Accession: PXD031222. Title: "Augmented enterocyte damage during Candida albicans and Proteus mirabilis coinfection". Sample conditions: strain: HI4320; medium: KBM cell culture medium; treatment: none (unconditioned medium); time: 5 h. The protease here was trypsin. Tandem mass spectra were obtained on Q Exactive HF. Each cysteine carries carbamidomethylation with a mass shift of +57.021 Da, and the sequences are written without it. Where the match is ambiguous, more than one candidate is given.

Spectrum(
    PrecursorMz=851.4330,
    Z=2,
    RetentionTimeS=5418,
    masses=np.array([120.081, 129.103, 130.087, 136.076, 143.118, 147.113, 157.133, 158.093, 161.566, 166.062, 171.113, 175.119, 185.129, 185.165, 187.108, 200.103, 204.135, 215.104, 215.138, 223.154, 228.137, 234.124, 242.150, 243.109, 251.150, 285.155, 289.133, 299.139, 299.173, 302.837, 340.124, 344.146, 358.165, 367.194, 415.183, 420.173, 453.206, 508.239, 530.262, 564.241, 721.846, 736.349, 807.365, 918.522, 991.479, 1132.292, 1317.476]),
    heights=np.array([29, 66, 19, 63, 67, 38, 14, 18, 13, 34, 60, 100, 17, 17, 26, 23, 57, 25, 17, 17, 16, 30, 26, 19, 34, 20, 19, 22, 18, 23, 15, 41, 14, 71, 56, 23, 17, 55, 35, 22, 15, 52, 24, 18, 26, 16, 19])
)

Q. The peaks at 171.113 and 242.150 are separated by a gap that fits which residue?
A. A residue mass of 71.037, that of alanine (A), matches the observed gap of 71.037.

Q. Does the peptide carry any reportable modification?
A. No, none.

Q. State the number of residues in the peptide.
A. It contains 15 residues.

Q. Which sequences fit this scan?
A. GLAQNNLAINYYYGK 0.99

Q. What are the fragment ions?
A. 129.103 is y1-H2O; 130.087 is y1-NH3; 136.076 is immonium Y; 143.118 is a2; 147.113 is y1; 171.113 is b2; 187.108 is y2-NH3; 204.135 is y2; 242.150 is b3; 299.173 is int(NLA); 367.194 is y3; 530.262 is y4; 807.365 is y6

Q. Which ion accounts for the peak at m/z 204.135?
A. The peak at m/z 204.135 is assigned to y2, which represents the last 2 residues (GK), charge 1+.

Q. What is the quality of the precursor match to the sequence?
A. Calculated m/z 851.4334 implies an error of -0.5 ppm.

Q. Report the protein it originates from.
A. Exported protein (PMI0007, B4F2V3, Proteus mirabilis), residues 257 to 271.

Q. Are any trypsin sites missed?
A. There are none.